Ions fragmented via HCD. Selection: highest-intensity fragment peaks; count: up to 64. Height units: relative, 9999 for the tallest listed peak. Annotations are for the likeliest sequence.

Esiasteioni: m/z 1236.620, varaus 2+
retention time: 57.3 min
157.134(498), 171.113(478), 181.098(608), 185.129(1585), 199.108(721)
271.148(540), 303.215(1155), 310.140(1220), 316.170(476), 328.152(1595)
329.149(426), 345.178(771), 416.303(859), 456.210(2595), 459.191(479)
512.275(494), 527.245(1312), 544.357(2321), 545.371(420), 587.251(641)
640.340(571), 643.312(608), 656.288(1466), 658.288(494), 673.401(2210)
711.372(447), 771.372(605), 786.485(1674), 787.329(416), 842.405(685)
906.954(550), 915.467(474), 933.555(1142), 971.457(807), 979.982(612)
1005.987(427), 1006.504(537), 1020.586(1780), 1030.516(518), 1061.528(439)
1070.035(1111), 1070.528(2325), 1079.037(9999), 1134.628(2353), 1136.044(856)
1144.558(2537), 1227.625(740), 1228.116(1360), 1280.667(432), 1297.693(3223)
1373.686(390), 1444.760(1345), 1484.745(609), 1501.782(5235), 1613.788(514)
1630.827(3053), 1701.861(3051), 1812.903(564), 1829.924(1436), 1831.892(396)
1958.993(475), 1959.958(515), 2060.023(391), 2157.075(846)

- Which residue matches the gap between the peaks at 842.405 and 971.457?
  The gap is 129.052, which matches glutamate (E), residue mass 129.043.

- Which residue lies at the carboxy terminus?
  K = lysine.

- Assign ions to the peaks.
  1079.04 -> y18++, 1501.78 -> y12, 1297.69 -> y10, 1630.83 -> y13, 1701.86 -> y14, 456.21 -> int PTEQ, 1144.56 -> y19++, 1134.63 -> y9, 1070.53 -> y18-NH3++, 544.36 -> y4, 673.40 -> y5, 1020.59 -> y8, 786.49 -> y6, 328.15 -> int PTE, 185.13 -> b2, 656.29 -> int PTEQAE, 1829.92 -> y15, 1444.76 -> y11, 527.25 -> int PTEQA, 310.14 -> int PTE-H2O, 303.22 -> y2, 933.56 -> y7, 1070.04 -> y18-H2O++, 416.30 -> y3, 1136.04 -> y19-NH3++, 2157.08 -> y18, 971.46 -> b9, 199.11 -> int PT, 842.41 -> b8, 979.98 -> y16++, 1484.75 -> y12-NH3, 643.31 -> b6, 181.10 -> int PT-H2O, 771.37 -> b7, 640.34 -> y10-H2O++, 1812.90 -> y15-NH3, 906.95 -> y15-NH3++, 1030.52 -> y17++, 1613.79 -> y13-NH3, 157.13 -> a2, 459.19 -> int MPTE, 171.11 -> int PT-CO, 316.17 -> b3, 915.47 -> y15++, 1280.67 -> y10-NH3, 329.15 -> int EQA, 2060.02 -> y17

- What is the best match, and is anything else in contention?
  LAMPTEQAEGFYNSFLEQLRK [0.99]